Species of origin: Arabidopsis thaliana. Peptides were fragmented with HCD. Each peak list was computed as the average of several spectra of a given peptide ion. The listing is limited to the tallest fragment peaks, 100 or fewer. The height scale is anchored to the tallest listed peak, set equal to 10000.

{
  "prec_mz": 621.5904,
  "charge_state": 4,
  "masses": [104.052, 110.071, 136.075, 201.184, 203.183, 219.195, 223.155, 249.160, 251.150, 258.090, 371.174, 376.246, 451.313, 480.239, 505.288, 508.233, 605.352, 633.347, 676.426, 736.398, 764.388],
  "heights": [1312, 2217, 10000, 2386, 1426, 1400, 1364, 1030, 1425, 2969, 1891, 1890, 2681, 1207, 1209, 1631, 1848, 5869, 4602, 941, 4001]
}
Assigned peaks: immonium M = 104.052, immonium H = 110.071, immonium Y = 136.075, int(LH-CO) = 223.155, int(LH) = 251.150, int(PC(cam)) = 258.090, int(PC(cam)L) = 371.174, b1 = 376.246, y1 = 451.313, b2 = 505.288, int(PC(cam)LH) = 508.233, a4 = 605.352, b4 = 633.347, y3 = 676.426, a5 = 736.398, b5 = 764.388
Leading candidate: (itraq8)-AEGAMYLFPC(cam)LHLPQK(itraq8) (prob. 90%)
Mods: an iTRAQ 8-plex tag on the N-terminus, carbamidomethylation on C10 and an iTRAQ 8-plex tag on K16
Molecular formula: C100[13C]14H179N27[15N]2O28S2
Explained intensity: 86%
Bond coverage: 6 of 15
Species: Arabidopsis thaliana